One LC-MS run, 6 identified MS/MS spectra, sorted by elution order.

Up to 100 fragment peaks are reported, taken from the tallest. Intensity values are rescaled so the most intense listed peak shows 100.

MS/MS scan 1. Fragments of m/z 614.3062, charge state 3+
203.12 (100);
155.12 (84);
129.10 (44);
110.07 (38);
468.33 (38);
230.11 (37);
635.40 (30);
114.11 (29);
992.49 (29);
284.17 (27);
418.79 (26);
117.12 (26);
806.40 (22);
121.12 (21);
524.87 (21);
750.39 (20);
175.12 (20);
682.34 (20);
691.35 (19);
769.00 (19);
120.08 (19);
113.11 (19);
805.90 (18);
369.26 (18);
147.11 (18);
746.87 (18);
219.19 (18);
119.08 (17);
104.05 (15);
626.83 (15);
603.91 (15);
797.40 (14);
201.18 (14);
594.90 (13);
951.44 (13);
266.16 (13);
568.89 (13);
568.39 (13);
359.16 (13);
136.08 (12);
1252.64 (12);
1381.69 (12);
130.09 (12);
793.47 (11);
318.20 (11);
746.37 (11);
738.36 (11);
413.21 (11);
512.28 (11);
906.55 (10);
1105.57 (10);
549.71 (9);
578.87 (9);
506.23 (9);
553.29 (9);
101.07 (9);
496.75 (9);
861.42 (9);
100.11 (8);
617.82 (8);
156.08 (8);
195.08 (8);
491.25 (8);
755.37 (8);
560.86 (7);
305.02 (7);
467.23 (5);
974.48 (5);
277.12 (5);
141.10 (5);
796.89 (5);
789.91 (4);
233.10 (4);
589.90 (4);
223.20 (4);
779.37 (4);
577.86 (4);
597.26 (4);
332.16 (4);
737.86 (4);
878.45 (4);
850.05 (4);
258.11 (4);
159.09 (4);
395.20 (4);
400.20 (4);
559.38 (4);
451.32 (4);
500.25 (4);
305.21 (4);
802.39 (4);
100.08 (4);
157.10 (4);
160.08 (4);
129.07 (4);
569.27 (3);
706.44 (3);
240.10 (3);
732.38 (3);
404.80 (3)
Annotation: 203.12 a2; 129.10 y1-H2O; 110.07 imm H; 992.49 y8; 284.17 y2; 806.40 y13++ M+1; 750.39 y6; 682.34 y11-H2O++; 691.35 y11++; 120.08 imm F; 805.90 y13++; 147.11 y1; 746.87 y12-NH3++; 104.05 imm M; 626.83 y10++; 797.40 y13-NH3++; 266.16 y2-H2O; 359.16 int(TQE); 1252.64 y10; 1381.69 y11; 130.09 y1-NH3; 746.37 y12-H2O++; 413.21 y3; 512.28 y4; 1105.57 y9; 506.23 int(TQEF); 553.29 y9++; 101.07 imm Q; 496.75 y8++; 861.42 y7-NH3; 617.82 y10-H2O++; 755.37 y12++; 467.23 int(HTVE); 974.48 y8-H2O; 796.89 y13-H2O++; 779.37 b13++; 332.16 b3; 878.45 y7; 395.20 y3-H2O; 732.38 y6-H2O
Hits:
* VMTQEFINQHTVEHK: firm
Calculated mass: 1839.8938 Da
Precursor neutral mass: 1839.897 Da
Stretches of unproven order: V1-M2, H10-T11

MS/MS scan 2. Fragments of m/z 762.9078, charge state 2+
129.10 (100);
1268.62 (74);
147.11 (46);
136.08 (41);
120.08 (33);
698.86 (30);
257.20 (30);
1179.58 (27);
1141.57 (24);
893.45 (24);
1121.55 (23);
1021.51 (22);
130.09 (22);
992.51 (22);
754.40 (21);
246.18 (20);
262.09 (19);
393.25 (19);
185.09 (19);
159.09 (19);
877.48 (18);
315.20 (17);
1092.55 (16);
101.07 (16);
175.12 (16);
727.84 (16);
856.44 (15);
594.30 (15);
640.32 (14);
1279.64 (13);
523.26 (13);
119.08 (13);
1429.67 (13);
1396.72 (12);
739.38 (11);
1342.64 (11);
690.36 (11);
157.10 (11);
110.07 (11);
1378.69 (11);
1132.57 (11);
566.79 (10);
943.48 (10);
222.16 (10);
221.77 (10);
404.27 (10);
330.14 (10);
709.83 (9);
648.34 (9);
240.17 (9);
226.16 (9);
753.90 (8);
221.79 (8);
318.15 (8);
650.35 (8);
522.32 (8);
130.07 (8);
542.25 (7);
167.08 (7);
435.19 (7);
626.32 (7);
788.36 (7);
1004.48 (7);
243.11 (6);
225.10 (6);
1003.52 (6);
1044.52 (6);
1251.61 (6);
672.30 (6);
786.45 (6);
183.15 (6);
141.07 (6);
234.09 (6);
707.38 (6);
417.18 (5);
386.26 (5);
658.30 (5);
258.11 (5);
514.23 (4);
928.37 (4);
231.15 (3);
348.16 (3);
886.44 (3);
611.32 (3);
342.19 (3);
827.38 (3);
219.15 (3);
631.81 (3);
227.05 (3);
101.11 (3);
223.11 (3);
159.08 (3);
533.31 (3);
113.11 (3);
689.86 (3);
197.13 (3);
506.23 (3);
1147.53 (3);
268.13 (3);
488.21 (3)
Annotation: 129.10 y1-H2O; 1268.62 y10; 147.11 y1; 120.08 imm F; 698.86 y11++; 257.20 b2; 1121.55 y9; 130.09 y1-NH3; 992.51 y8; 754.40 p-NH3++; 246.18 y2; 393.25 y3; 877.48 y7; 101.07 imm Q; 640.32 b10++; 1279.64 b10; 1396.72 y11; 1378.69 b11; 1132.57 b9; 566.79 b9++; 404.27 b3; 648.34 b5; 240.17 b2-NH3; 753.90 p-H2O++; 650.35 y5; 243.11 int(NQ); 1003.52 b8; 386.26 b3-H2O; 258.11 int(QE); 631.81 b10-NH3++; 101.11 a1; 533.31 b4; 689.86 b11++
Hits:
* KKFEDINQEFVK: firm
Calculated mass: 1523.7984 Da
Precursor neutral mass: 1523.801 Da
Stretches of unproven order: I6-N7

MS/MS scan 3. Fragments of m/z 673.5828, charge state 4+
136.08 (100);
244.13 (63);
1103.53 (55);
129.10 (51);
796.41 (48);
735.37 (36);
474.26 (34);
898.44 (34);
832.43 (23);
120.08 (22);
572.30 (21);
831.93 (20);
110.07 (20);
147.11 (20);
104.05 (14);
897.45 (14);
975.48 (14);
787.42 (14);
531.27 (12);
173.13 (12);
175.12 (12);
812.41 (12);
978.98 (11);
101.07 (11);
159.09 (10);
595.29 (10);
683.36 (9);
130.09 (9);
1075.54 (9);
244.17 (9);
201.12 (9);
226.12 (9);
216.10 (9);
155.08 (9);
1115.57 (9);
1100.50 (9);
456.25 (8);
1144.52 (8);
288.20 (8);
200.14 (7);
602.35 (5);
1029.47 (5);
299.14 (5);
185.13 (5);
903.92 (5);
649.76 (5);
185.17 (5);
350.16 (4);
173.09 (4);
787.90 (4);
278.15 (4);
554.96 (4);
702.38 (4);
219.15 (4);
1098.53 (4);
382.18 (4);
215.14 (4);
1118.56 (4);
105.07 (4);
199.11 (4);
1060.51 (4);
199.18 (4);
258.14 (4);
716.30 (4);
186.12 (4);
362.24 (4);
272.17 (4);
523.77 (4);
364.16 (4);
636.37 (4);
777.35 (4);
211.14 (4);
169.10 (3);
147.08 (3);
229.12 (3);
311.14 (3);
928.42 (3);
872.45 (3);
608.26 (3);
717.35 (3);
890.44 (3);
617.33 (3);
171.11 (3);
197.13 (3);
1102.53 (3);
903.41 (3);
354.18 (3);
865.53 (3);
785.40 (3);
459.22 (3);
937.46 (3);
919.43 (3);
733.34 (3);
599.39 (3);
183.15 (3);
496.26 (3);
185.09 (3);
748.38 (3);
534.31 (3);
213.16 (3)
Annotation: 136.08 imm Y; 244.13 b2; 129.10 y1-H2O; 796.41 y14++; 735.37 b7; 474.26 y4; 898.44 b8; 832.43 y15++ M+1; 572.30 b6; 831.93 y15++; 110.07 imm H; 147.11 y1; 104.05 imm M; 897.45 y16++; 787.42 y7; 531.27 y14+++; 978.98 y17++; 683.36 y12++; 130.09 y1-NH3; 226.12 b2-H2O; 216.10 int(GGT); 1115.57 y10; 1100.50 b10; 456.25 y4-H2O; 200.14 int(AK); 602.35 y5; 1029.47 b9; 903.92 b16++ M+1; 787.90 y14-NH3++; 554.96 y15+++; 1098.53 y10-NH3; 215.14 int(TL); 199.11 int(PT); 1060.51 y18++; 258.14 y2-H2O; 364.16 int(PEH); 169.10 int(AP); 229.12 y4-NH3++; 717.35 b7-H2O; 171.11 int(PT-CO); 197.13 int(TL-H2O); 903.41 b16++; 459.22 b5
Hits:
* KN[+0.9840]GGTLYYMAPEHLNDVNAKPTEK: firm
Calculated mass: 2690.3010 Da
Precursor neutral mass: 2690.302 Da
Stretches of unproven order: K1-N2, G3-T5, P11-E12, H13-L14, N15-D16, N18-A19, P21-E23

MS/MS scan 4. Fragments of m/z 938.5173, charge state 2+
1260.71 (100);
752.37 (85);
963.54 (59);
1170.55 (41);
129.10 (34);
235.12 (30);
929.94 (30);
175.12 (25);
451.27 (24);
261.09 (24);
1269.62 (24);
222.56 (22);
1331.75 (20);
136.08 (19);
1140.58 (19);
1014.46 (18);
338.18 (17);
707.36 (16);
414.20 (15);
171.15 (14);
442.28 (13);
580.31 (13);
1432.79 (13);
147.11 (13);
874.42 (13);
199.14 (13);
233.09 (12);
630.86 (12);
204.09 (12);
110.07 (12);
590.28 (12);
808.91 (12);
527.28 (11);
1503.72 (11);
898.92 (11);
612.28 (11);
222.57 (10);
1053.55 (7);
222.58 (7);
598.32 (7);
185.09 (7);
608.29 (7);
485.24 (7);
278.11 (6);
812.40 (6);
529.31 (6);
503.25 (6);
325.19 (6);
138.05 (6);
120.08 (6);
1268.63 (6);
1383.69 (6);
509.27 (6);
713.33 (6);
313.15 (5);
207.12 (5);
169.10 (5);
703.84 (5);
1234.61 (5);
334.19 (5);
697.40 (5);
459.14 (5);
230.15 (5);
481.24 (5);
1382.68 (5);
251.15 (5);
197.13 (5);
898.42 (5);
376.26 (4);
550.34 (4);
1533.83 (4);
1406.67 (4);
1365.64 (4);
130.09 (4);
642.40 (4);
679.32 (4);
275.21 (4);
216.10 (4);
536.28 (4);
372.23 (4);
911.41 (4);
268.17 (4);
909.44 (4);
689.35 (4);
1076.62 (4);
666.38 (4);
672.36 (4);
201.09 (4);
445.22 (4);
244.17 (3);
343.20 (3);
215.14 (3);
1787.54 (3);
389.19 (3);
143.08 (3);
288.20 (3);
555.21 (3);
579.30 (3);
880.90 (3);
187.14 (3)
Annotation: 1260.71 y12; 963.54 y9; 175.12 y1; 1331.75 y13; 338.18 int(SHL); 442.28 y4; 1432.79 y14; 630.86 y12++; 110.07 imm H; 527.28 b6-H2O; 598.32 b7-H2O; 529.31 y5; 325.19 b4-H2O; 1533.83 y15; 642.40 y6; 268.17 int(PGL); 1076.62 y10; 666.38 y13++; 244.17 a3; 343.20 b4; 288.20 y2
Hits:
* IASATTAPSIPSHLSPGLR: firm
Calculated mass: 1875.0214 Da
Precursor neutral mass: 1875.020 Da
Stretches of unproven order: I1-A4, P8-S9, P11-H13, P16-G17
Likely also present: EMLPHVGVSDFC[+57.0215]ETKK (2+), giving 147.11 y1; 261.09 b2; 275.21 y2; 376.26 y3; 608.29 b5; 707.36 b6; 812.40 y6; 1014.46 y8; 1170.55 y10; 1269.62 y11; 1406.67 y12; 1503.72 y13

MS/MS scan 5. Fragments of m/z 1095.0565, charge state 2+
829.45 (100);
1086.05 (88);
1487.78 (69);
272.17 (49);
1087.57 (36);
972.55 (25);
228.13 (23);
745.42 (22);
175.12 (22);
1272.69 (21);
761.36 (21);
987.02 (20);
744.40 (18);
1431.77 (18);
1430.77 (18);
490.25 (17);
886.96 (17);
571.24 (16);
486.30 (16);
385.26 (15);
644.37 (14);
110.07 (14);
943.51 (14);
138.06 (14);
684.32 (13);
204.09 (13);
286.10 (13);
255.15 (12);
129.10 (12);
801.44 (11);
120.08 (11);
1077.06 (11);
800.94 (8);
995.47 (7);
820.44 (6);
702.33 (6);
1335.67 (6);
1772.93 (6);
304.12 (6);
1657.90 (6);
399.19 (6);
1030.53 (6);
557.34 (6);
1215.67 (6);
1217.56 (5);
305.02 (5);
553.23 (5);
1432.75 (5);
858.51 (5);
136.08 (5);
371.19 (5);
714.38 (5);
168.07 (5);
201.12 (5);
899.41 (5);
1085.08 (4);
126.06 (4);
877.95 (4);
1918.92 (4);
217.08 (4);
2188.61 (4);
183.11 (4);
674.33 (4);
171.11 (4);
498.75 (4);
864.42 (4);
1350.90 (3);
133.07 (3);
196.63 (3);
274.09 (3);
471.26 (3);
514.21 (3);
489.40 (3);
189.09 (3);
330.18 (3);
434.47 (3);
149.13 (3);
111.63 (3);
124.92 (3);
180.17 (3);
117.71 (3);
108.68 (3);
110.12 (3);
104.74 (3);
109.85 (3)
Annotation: 829.45 y17++; 1086.05 p-H2O++; 1487.78 y15; 272.17 y2; 1087.57 y10; 972.55 y9; 228.13 int(NL); 745.42 y7; 175.12 y1; 1272.69 y12; 987.02 y20++; 744.40 y15++; 1431.77 y14 M+1; 1430.77 y14; 886.96 y18++; 571.24 b6-H2O; 486.30 y4; 385.26 y3; 644.37 y6; 943.51 y19++; 684.32 b7-H2O; 286.10 b3-H2O; 255.15 y2-NH3; 801.44 y16++ M+1; 800.94 y16++; 820.44 y17-H2O++; 702.33 b7; 1772.93 y18; 304.12 b3; 1657.90 y17; 399.19 b4-H2O; 1030.53 y21++; 557.34 y5; 1215.67 y11; 1217.56 b13; 858.51 y8; 201.12 int(SL); 899.41 b10-H2O; 877.95 y18-H2O++; 217.08 b2; 183.11 int(SL-H2O); 674.33 a7; 171.11 int(GL); 471.26 int(KDNL); 514.21 b5-H2O; 189.09 a2
Hits:
* ESSLDGLGGTGKDNLTSATLPR: firm
Calculated mass: 2188.0972 Da
Precursor neutral mass: 2188.098 Da
Stretches of unproven order: G9-T10

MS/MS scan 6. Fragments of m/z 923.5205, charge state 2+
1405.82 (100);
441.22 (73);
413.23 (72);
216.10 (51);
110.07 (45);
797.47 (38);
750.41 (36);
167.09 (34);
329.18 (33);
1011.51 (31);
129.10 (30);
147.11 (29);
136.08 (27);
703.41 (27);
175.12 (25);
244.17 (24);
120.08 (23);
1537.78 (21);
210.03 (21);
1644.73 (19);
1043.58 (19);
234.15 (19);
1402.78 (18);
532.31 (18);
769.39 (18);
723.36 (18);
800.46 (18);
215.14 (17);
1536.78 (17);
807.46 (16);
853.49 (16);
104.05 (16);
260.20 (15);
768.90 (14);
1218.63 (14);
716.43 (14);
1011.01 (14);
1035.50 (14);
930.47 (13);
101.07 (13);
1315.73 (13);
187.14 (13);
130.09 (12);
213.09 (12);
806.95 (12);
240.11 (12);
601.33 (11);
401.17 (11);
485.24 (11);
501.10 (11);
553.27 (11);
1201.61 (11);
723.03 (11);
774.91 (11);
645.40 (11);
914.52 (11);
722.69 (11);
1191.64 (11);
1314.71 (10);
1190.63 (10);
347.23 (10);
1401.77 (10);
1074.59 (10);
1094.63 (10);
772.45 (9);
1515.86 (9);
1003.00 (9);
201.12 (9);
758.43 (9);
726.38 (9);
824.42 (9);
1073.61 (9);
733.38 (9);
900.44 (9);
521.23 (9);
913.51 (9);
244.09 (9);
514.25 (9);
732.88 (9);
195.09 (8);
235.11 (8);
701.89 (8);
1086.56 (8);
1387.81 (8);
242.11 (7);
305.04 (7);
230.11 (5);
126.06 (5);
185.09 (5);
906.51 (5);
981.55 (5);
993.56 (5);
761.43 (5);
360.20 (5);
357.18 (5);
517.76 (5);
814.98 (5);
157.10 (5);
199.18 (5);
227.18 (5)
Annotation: 1405.82 y13; 441.22 b4; 413.23 a4; 110.07 imm H; 750.41 b14++; 329.18 int(QIS); 129.10 y1-H2O; 147.11 y1; 703.41 y13++; 120.08 imm F; 234.15 y2; 532.31 y5; 800.46 y15++; 807.46 b15++ M+1; 853.49 y8; 716.43 y7; 101.07 imm Q; 130.09 y1-NH3; 806.95 b15++; 601.33 b11++; 645.40 y6; 914.52 p-H2O++; 347.23 y3; 1094.63 y10; 1387.81 y13-H2O; 981.55 y9; 993.56 b9
Hits:
* FVGHPTLLQHALGQISK: firm
Calculated mass: 1845.0261 Da
Precursor neutral mass: 1845.026 Da
Stretches of unproven order: F1-V2, G3-H4, P5-L7, G13-Q14

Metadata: Sample organism: Homo sapiens. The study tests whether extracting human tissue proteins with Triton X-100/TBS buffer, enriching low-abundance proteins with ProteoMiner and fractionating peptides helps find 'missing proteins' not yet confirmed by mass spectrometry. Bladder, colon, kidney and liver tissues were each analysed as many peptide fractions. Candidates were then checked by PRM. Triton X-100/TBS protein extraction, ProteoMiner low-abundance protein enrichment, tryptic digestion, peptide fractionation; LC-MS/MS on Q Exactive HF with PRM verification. The sample: material: kidney tissue; method: LC-MS/MS, Q Exactive HF. Protease: trypsin. The technique used to fragment the peptides was HCD.